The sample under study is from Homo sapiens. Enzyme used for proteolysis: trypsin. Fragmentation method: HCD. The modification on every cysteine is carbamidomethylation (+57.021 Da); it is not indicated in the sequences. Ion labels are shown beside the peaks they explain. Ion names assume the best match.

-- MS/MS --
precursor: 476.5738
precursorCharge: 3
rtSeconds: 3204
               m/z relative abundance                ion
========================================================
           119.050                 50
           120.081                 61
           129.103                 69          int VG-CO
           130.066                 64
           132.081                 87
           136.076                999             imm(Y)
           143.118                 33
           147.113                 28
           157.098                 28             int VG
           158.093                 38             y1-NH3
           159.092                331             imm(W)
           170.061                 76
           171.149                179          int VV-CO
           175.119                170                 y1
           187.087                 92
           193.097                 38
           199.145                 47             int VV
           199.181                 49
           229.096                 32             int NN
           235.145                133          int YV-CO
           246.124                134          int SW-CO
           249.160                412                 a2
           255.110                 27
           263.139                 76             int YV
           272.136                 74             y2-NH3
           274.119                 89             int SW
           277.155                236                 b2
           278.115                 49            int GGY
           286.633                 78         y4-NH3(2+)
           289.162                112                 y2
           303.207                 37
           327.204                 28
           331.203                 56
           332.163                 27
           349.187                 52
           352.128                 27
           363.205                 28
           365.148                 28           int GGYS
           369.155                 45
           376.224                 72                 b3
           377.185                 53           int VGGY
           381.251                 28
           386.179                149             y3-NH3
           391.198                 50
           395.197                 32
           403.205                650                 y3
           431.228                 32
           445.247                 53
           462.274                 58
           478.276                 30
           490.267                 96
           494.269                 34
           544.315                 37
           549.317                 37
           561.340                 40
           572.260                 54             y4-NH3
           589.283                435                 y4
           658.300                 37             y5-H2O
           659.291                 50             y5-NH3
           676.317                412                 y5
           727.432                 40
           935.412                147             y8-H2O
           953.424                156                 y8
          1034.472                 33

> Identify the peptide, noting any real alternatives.
IYVVGGYSWNNR
Match confidence: confident